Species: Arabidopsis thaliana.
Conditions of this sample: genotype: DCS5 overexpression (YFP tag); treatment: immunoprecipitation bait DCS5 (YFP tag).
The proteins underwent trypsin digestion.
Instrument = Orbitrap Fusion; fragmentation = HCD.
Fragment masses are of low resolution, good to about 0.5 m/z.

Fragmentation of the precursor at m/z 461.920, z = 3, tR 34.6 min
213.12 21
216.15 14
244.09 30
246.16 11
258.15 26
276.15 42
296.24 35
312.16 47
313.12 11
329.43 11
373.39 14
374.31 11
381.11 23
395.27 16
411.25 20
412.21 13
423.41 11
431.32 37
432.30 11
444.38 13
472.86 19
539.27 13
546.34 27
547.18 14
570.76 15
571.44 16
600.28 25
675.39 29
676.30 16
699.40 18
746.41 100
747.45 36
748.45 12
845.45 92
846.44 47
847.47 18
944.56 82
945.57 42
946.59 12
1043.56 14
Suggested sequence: GADPVVVAEDGKVK [99%]
Modified residues: none
Monoisotopic mass: 1382.7405 Da
Matched intensity: 64%
Bonds covered: 10 of 13
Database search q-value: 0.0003
Observed mass: 1382.738 Da
Order not shown by the fragments: G1-D3, V13-K14
What each peak is:
a3 or y4 2+ 216.15
b3 244.09
y2 246.16
y3 374.31
y11 3+ 381.11
y8 2+ 423.41
y4 431.32
y4 M+1 432.30
y9 2+ 472.86
b6 539.27
y5 546.34
y11 2+ 570.76
y6 675.39
y6 M+1 676.30
y7 746.41
y7 M+1 747.45
y8 845.45
y8 M+1 846.44
y9 944.56
y9 M+1 945.57
y10 1043.56